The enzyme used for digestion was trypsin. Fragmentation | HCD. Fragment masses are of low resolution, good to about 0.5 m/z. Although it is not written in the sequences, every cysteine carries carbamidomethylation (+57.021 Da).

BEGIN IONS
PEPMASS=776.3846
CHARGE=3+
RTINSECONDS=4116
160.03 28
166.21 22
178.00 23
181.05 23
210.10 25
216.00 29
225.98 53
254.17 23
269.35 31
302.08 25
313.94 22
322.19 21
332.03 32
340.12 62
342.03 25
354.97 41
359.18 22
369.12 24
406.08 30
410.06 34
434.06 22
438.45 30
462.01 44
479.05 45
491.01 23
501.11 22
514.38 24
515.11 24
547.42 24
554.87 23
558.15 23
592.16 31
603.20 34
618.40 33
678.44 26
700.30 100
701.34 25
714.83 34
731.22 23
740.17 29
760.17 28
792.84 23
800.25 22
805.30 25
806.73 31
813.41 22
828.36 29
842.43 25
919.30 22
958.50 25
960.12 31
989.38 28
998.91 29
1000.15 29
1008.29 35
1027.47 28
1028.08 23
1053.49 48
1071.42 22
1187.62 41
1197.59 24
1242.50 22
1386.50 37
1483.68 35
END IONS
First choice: [Carbamyl]-AGPAACLCPSLSSALQPPHPPR
Confidence: 35%
Matched peaks: y5++ at 302.08; b4+ at 340.12; y3+ at 369.12; y12+++ at 434.06; y5+ at 603.20; y6+ at 700.30; y6+ iso1 at 701.34; b16-H2O++ at 805.30; y15-H2O++ at 813.41; y7+ at 828.36; b14+ at 1386.50; y14+ at 1483.68